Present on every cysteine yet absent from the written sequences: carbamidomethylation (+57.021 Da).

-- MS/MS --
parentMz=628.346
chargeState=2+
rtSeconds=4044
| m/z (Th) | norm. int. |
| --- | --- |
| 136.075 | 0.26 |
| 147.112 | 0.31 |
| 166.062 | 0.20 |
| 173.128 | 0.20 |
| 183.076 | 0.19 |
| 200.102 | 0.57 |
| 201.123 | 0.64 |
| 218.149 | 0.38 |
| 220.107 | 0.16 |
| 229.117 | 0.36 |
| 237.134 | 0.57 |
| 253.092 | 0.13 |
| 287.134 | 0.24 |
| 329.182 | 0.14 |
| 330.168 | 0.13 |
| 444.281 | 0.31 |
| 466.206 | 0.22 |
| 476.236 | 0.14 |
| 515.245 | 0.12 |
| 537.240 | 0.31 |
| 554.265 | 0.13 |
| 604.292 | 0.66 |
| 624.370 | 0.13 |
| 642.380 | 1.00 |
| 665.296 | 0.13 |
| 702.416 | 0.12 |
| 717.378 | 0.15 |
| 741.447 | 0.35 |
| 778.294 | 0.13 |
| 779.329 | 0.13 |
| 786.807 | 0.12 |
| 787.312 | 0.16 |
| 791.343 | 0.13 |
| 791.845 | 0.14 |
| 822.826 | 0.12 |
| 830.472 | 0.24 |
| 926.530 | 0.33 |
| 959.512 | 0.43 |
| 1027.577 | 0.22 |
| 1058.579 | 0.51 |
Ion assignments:
| m/z | ion |
|---|---|
| 147.11 | y1 +K |
| 444.28 | y4 +PTV |
| 642.38 | y6 +PT |
| 741.45 | y7 +V |
| 926.53 | y9 +GQ |
| 1027.58 | y10 +T |
| 229.12 | b2 +DL |
| 330.17 | b3 +T |
| 515.25 | b5 +GQ |
| 624.37 | y6-H2O |
| 201.12 | a2 |
| 287.13 | TGQ internal |
Suggested sequence: DLTGQVPTPTVK
Match probability: 0.99
Modifications: none; Share of listed intensity explained: 38%; Bonds covered: 6 of 11; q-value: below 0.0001
Looks chimeric with: VHNDAQNFDYDHDAFLGAEEAK/4 at m/z 627.27, with y2 218.15, b2 237.13, b4 466.21, y4 476.24, b5 537.24, y6 604.29, b6 665.30, y7 717.38

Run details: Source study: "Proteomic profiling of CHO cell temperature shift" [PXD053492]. The sample analysed here came from Cricetulus griseus. Conditions of this sample: strain: CHO-K1 (monoclonal antibody producing); material: cells; medium: SFM-II; treatment: temperature shift to 31 °C. Enzyme used for proteolysis: trypsin. Instrument used: Orbitrap Eclipse. Fragmentation used: HCD.